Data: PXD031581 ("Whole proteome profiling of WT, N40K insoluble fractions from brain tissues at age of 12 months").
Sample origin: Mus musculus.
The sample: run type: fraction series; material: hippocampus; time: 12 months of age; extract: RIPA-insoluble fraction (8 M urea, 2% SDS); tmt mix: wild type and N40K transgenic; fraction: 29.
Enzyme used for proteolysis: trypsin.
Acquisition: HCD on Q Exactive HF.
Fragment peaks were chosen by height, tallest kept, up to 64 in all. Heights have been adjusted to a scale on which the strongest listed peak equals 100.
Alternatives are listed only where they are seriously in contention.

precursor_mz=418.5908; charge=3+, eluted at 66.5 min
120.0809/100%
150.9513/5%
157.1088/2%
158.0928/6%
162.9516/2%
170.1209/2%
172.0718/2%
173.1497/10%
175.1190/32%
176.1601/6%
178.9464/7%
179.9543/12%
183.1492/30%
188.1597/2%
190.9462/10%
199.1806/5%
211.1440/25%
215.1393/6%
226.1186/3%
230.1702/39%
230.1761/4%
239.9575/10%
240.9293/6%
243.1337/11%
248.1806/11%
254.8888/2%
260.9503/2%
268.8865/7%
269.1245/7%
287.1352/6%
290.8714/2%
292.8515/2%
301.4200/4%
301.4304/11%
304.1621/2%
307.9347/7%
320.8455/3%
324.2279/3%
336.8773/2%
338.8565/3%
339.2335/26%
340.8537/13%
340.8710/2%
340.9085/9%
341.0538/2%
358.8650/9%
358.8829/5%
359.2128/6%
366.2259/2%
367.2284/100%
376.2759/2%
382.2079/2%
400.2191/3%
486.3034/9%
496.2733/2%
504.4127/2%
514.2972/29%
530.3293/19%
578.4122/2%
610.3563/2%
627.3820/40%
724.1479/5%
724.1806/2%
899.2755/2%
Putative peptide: (tmt)-HFLPLLER
Assignment confidence: confident, 98%
Modifications: a TMT 6/10/11-plex tag on the N-terminus | Mass error: +0.9 ppm | Share of listed intensity explained: 70% | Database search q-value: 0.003 | Taxon: Mus musculus | Observed mass: 1252.751 Da | Residues whose order the peaks leave open: none
Fragment matches: 120.0809 = immonium F; 367.2284 = b1+; 627.3820 = b3+; 230.1702 = cleaved tag; 175.1190 = y1+; 183.1492 = internal LP-CO; 514.2972 = b2+; 339.2335 = a1+; 211.1440 = internal LP; 530.3293 = y4+; 243.1337 = internal LE; 486.3034 = a2+; 158.0928 = y1-NH3+; 287.1352 = y2-NH3+; 215.1393 = internal LE-CO; 324.2279 = internal LPL; 400.2191 = y3-NH3+; 610.3563 = y5-NH3+; 304.1621 = y2+; 157.1088 = y1-H2O+